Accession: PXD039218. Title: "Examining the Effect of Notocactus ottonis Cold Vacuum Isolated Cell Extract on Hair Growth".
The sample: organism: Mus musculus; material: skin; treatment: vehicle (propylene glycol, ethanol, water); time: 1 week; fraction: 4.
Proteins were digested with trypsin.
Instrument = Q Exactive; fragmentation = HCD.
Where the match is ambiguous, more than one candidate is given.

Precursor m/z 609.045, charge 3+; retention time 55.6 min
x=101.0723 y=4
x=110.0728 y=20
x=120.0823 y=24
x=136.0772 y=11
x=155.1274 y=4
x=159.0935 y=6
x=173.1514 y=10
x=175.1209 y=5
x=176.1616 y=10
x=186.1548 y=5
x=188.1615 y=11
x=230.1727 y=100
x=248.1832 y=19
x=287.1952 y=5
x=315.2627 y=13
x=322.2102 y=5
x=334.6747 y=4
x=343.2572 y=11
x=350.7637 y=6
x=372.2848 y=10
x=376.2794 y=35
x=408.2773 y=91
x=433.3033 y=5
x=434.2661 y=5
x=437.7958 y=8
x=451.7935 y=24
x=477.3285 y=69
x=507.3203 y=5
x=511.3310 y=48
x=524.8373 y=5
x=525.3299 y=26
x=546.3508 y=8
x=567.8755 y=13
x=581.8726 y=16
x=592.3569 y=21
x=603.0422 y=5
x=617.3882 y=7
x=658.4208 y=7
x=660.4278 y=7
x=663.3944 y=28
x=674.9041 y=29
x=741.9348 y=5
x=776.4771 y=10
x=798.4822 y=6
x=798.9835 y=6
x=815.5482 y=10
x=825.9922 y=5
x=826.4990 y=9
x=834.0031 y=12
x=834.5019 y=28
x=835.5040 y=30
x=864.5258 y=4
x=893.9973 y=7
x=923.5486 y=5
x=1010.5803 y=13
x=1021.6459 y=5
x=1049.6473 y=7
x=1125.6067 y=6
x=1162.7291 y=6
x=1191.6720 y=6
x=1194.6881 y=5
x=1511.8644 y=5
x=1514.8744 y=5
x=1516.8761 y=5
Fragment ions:
y1: 376.2794
y2: 477.3285
y3: 592.3569
y4: 663.3944
y5: 776.4771
y6: 923.5486
y7: 1010.5803
y8: 1125.6067
y9++: 741.9348
b1: 343.2572
b2++: 350.7637
b3: 815.5482
b3++: 408.2773
b4++: 451.7935
b5: 1049.6473
b5++: 525.3299
b6: 1162.7291
b6++: 581.8726
b7++: 617.3882
b8++: 674.9041
a1: 315.2627
precursor-H2O+++: 603.0422
immonium F: 120.0823
whole tag: 230.1727
Best match: (tmt)-LK(tmt)DSFLADTK(tmt), 99%
Formula: C75[13C]12H144N15[15N]3O23 | Matched intensity: 60% | Cleavages seen: 9 of 9 | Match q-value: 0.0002 | Order not shown by the fragments: none